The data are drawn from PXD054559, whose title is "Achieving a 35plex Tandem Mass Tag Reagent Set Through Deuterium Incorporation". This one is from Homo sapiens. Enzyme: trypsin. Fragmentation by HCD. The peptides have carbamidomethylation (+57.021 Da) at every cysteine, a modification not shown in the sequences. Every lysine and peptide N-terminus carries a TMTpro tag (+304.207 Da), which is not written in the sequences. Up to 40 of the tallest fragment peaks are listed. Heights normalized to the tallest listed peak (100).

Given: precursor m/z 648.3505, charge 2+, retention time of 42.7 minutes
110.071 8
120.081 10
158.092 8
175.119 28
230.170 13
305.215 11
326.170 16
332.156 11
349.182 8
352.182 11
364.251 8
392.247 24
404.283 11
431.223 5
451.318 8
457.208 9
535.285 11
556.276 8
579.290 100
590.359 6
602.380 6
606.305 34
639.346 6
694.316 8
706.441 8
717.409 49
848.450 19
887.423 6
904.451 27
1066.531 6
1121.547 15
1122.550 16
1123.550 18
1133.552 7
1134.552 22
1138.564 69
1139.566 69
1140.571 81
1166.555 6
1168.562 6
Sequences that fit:
1. SPLDMVSSR (near certain)
Modifications: only the fixed ones
Calculated monoisotopic mass: 1294.6876 Da
Precursor mass error: -0.9 ppm
Explained intensity: 45%
Bonds covered: 6 of 8
Taxon: Homo sapiens
Observed mass: 1294.686 Da
Order not fixed by the main ion series: P2-L3
Peak assignments:
158.092 → y1-NH3
175.119 → y1
305.215 → intact tag
326.170 → internal PLD
332.156 → y3-NH3
349.182 → y3
364.251 → a1
392.247 → b1
431.223 → y4-NH3
457.208 → internal PLDM
556.276 → internal PLDMV
579.290 → y5
602.380 → b3
639.346 → p-H2O^2
694.316 → y6
717.409 → b4
848.450 → b5
887.423 → y8-NH3
904.451 → y8